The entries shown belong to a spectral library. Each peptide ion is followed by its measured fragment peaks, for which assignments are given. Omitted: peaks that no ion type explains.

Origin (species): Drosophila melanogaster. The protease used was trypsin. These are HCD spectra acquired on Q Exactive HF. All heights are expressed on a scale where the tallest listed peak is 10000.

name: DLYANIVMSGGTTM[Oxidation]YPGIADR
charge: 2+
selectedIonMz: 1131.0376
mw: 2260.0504
data:
  136.076: 8096  # immonium Y
  175.119: 5454  # y1
  186.087: 1753  # AN internal
  200.139: 1320  # NI-CO internal
  201.123: 2542  # a2
  228.134: 1947  # NI internal
  229.118: 3665  # b2
  235.107: 1403  # YA internal
  290.146: 1488  # y2
  299.172: 1899  # ANI internal
  349.151: 3091  # YAN internal
  361.183: 3994  # y3
  392.181: 6108  # b3
  462.235: 1865  # LYAN internal
  463.218: 3328  # b4
  531.290: 1389  # y5
  560.235: 2438  # b5-NH3
  577.262: 3674  # b5
  628.342: 10000  # y6
  673.321: 2355  # b6-NH3
  690.346: 5928  # b6
  772.390: 1311  # b7-NH3
  789.415: 1461  # b7
  791.406: 3313  # y7
  1039.487: 1036  # y9
  1133.557: 1276  # y11-CH4SO
  1190.580: 3130  # y12-CH4SO
  1197.560: 1361  # y11
  1254.581: 2932  # y12
  1277.613: 3711  # y13-CH4SO
  1341.612: 3892  # y13
  1408.654: 4812  # y14-CH4SO
  1472.652: 4070  # y14
  1507.721: 4016  # y15-CH4SO
  1571.722: 2903  # y15
  1572.724: 3059  # y15 iso1
Match confidence: secure, 99%

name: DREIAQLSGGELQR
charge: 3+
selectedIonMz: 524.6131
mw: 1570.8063
data:
  101.071: 8715  # immonium Q
  102.055: 5705  # immonium E
  175.119: 6682  # y1
  514.264: 3608  # b4
  529.785: 4015  # y10 2+
  585.302: 10000  # b5
  602.329: 3764  # y5
  659.346: 6258  # y6
  713.358: 8170  # b6
  746.380: 8575  # y7
  859.467: 6468  # y8
  1058.564: 4759  # y10
Match confidence: secure, 99%

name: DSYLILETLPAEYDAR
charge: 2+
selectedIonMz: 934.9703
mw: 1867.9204
data:
  136.076: 6924  # immonium Y
  175.119: 1340  # y1
  199.180: 787  # LI-CO internal
  227.175: 827  # LI internal
  243.134: 569  # LE internal
  246.156: 5796  # y2
  251.103: 594  # SY internal
  277.154: 619  # YL internal
  298.140: 717  # PAE internal
  348.119: 5771  # b3-H2O
  364.187: 833  # SYL internal
  366.129: 6499  # b3
  451.219: 800  # a4
  461.204: 1014  # b4-H2O
  479.214: 5205  # b4
  524.246: 1002  # y4
  564.304: 530  # a5
  574.286: 680  # b5-H2O
  592.298: 2047  # b5
  705.384: 494  # b6
  804.359: 771  # y7-NH3
  821.378: 10000  # y7
  917.460: 483  # b8-H2O
  1035.510: 3882  # y9
  1146.541: 701  # y10-H2O
  1164.554: 3708  # y10
  1277.638: 5283  # y11
  1390.722: 1895  # y12
Match confidence: secure, 99%

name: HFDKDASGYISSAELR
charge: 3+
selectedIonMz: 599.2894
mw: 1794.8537
data:
  110.072: 4733  # immonium H
  120.081: 763  # immonium F
  136.076: 4188  # immonium Y
  175.119: 2308  # y1
  183.113: 1394  # IS-H2O internal
  201.123: 973  # IS internal
  257.140: 1320  # a2
  271.177: 598  # y2-NH3
  285.134: 1571  # b2
  288.203: 2806  # y2
  382.151: 531  # b3-H2O
  400.162: 569  # b3
  488.284: 909  # y4
  502.217: 555  # b9-H2O 2+
  511.223: 530  # b9 2+
  575.315: 2739  # y5
  662.347: 10000  # y6
  775.432: 3593  # y7
  858.373: 599  # b8
  938.494: 513  # y8
  978.498: 1168  # y9-NH3
  995.513: 857  # y9
  1021.436: 1342  # b9
Match confidence: probable, 90%

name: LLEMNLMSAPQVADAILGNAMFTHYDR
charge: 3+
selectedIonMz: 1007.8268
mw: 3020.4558
data:
  120.080: 4946  # immonium F
  136.075: 3206  # immonium Y
  175.118: 2683  # y1
  199.180: 9302  # a2
  226.117: 8774  # PQ internal
  227.175: 7197  # b2
  243.134: 2135  # LE internal
  325.185: 5825  # PQV internal
  356.216: 5327  # b3
  359.174: 3369  # MNL internal
  396.223: 2654  # APQV internal
  511.249: 4651  # PQVAD internal
  582.283: 2625  # PQVADA internal
  584.274: 3799  # b5-NH3
  590.264: 2651  # y4
  691.311: 3127  # y5
  714.374: 1995  # b6
  838.378: 2695  # y6
  969.420: 2546  # y7
  1009.987: 3940  # y18 2+
  1010.487: 8145  # y18 2+ iso1
  1154.497: 3132  # y9
  1211.519: 10000  # y10
  1324.609: 8892  # y11
  1437.670: 2678  # y12
  1623.727: 2549  # y14
  1694.771: 3440  # y15
Match confidence: secure, 99%

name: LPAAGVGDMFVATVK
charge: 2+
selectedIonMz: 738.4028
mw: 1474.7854
data:
  120.081: 10000  # immonium F
  129.102: 6729  # y1-H2O
  130.086: 2352  # y1-NH3
  147.113: 4121  # y1
  183.149: 3638  # a2
  211.144: 4258  # b2
  228.134: 1437  # AGV internal
  240.134: 3950  # PAA internal
  282.182: 2542  # b3
  297.156: 3965  # PAAG internal
  396.225: 2017  # PAAGV internal
  418.267: 2362  # y4
  681.858: 1758  # y14 2+
  967.493: 4163  # y9
  1123.583: 2913  # y11
  1194.618: 2759  # y12
  1265.660: 1954  # y13
Match confidence: secure, 99%